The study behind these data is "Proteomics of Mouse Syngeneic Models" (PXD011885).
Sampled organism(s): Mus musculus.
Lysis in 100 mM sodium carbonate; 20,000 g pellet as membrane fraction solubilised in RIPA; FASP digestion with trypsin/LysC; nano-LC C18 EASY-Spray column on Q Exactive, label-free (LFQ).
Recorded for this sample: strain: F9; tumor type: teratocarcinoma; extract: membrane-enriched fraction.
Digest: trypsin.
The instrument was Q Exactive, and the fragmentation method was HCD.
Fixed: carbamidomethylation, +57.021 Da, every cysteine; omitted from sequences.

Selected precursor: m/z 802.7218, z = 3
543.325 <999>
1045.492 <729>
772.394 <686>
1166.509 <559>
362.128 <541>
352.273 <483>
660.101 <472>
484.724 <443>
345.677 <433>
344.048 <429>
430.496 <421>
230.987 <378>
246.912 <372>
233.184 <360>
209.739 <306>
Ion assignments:
543.325: y5
772.394: y7 +DN
1045.492: y10 +DSA
Hits:
1) LAFADEVMEEILDSADNPLTGR (prob. 0.60)
2) none of these (prob. 0.40)
Neutral mass: 2405.144 Da